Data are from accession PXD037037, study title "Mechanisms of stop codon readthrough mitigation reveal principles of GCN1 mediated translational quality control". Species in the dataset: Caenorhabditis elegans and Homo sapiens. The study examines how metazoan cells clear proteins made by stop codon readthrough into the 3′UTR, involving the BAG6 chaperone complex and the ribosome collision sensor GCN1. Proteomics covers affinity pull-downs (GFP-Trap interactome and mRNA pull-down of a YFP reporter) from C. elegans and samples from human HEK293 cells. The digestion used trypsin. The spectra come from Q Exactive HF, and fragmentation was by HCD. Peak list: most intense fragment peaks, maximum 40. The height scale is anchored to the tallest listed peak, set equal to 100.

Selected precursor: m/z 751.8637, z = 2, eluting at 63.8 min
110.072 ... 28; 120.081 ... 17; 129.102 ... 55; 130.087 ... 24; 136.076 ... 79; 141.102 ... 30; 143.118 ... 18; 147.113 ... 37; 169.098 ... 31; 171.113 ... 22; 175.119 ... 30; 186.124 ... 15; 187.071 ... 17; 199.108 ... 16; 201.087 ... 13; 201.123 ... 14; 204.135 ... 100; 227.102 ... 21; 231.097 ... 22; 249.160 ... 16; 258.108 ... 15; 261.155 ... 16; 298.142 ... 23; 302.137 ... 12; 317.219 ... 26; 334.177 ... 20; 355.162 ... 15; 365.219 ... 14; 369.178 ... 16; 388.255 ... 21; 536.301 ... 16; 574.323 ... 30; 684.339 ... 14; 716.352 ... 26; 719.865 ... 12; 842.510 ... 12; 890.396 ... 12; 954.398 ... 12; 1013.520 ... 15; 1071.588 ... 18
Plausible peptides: {"APEQM(+15.99)ENIGEAIGK": "almost certain, 99%"}
Elemental formula: C62H103N17O24S
Error: +3.1 ppm
Source protein: Nuclear cap-binding protein subunit 1 (ncbp-1, O01763)
Protein positions: 188-201
Protein's organism: Caenorhabditis elegans
Peak labels:
| m/z | ion |
|---|---|
| 129.10 | y1-H2O+ |
| 130.09 | y1-NH3+ |
| 141.10 | a2+ |
| 147.11 | y1+ |
| 169.10 | b2+ |
| 186.12 | y2-H2O+ |
| 204.14 | y2+ |
| 258.11 | internal GEA |
| 298.14 | b3+ |
| 317.22 | y3+ |
| 355.16 | internal PEQ |
| 388.26 | y4+ |
| 574.32 | y6+ |
| 716.35 | y13++ |
| 719.87 | p-CH4SO++ |